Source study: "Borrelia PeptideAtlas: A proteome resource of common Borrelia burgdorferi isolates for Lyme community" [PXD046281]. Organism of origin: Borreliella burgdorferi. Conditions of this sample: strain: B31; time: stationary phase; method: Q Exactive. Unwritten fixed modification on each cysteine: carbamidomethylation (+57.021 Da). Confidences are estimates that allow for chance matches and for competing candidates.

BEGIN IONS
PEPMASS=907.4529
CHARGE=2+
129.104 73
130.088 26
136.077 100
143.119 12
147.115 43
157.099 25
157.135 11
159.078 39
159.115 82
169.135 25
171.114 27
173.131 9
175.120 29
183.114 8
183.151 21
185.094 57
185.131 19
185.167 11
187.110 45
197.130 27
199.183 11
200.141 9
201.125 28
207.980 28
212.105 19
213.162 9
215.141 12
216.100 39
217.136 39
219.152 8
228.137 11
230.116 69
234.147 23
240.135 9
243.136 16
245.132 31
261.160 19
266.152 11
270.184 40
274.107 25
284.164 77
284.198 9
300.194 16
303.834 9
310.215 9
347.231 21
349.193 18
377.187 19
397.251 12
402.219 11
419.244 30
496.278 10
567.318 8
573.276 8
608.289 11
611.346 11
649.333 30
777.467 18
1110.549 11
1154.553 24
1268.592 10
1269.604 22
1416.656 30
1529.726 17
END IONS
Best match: TGAFVN(+0.98)IEEGIDAYVSK
Confidence: more likely than not, 75%
Also possible: TGAFVNIEEGIDAYVSK as its M+1 isotope (less likely, 25%)
Precursor neutral mass: 1812.891 Da
Explained peaks, assuming the first:
y1: 147.115
y2: 234.147
y4: 496.278
y5: 567.318
y10: 1110.549
b2: 159.078
b3: 230.116
b4: 377.187
y1-H2O: 129.104
y1-NH3: 130.088
b3-H2O: 212.105
b6-H2O: 573.276
a4: 349.193
imm Y: 136.077